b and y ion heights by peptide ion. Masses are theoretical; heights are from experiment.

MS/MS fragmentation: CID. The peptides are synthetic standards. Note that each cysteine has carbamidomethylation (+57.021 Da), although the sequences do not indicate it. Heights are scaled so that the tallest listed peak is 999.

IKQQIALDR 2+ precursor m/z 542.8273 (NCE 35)
175.119	210 <y1>,
242.186	210 <b2>,
249.655	20 <b4^2>,
290.146	100 <y2>,
306.197	10 <b5^2>,
341.716	20 <b6^2>,
358.208	20 <y6^2>,
370.245	220 <b3>,
398.258	70 <b7^2>,
403.230	300 <y3>,
422.238	90 <y7^2>,
455.771	10 <b8^2>,
474.267	370 <y4>,
486.285	529 <y8^2>,
498.303	320 <b4>,
587.351	480 <y5>,
611.388	130 <b5>,
682.425	360 <b6>,
715.410	689 <y6>,
795.509	80 <b7>,
843.468	999 <y7>,
910.536	250 <b8>

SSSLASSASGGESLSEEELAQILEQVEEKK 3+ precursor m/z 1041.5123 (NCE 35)
446.225	30 <b5>,
533.293	30 <y4>,
620.289	20 <b7>,
622.348	10 <y10^2>,
657.867	20 <y11^2>,
691.326	20 <b8>,
714.409	20 <y12^2>,
760.420	50 <y6>,
778.358	40 <b9>,
778.930	20 <y13^2>,
835.379	10 <b10>,
843.451	20 <y14^2>,
889.463	20 <y7>,
907.973	30 <y15^2>,
951.489	120 <y16^2>,
1002.547	20 <y8>,
1008.031	60 <y17^2>,
1021.443	50 <b12>,
1051.547	40 <y18^2>,
1115.631	70 <y9>,
1116.068	50 <y19^2>,
1144.579	270 <y20^2>,
1173.090	859 <y21^2>,
1216.606	999 <y22^2>,
1243.689	60 <y10>,
1252.124	519 <y23^2>,
1295.640	410 <y24^2>,
1314.726	20 <y11>,
1339.156	699 <y25^2>,
1374.675	300 <y26^2>

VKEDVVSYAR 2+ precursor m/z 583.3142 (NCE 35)
228.171	130 <b2>,
246.156	10 <y2>,
286.158	20 <b5^2>,
347.698	20 <y6^2>,
357.213	110 <b3>,
409.219	60 <y3>,
460.740	30 <b8^2>,
472.240	110 <b4>,
496.251	230 <y4>,
533.780	430 <y9^2>,
571.309	130 <b5>,
595.320	350 <y5>,
670.377	110 <b6>,
694.388	180 <y6>,
757.409	30 <b7>,
809.415	300 <y7>,
920.472	50 <b8>,
938.458	999 <y8>,
991.509	20 <b9>

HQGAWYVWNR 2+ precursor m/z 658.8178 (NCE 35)
266.125	190 <b2>,
289.162	40 <y2>,
323.146	20 <b3>,
394.183	60 <b4>,
475.241	190 <y3>,
497.748	20 <y7^2>,
526.259	20 <y8^2>,
571.762	50 <b9^2>,
574.310	160 <y4>,
580.263	130 <b5>,
590.288	200 <y9^2>,
737.373	230 <y5>,
743.326	70 <b6>,
842.394	130 <b7>,
923.452	220 <y6>,
994.489	120 <y7>,
1028.474	30 <b8>,
1051.511	999 <y8>,
1142.517	30 <b9>,
1179.569	270 <y9>

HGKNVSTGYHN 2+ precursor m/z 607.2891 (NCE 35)
195.088	80 <b2>,
270.120	90 <y2>,
323.183	40 <b3>,
433.183	20 <y3>,
437.226	20 <b4>,
472.733	90 <b9^2>,
490.204	60 <y4>,
510.249	50 <y9^2>,
536.294	110 <b5>,
538.760	180 <y10^2>,
541.262	999 <b10^2>,
591.252	70 <y5>,
623.326	30 <b6>,
678.284	150 <y6>,
724.374	40 <b7>,
777.353	70 <y7>,
781.395	30 <b8>,
891.396	160 <y8>,
944.458	270 <b9>,
1019.490	150 <y9>,
1076.512	90 <y10>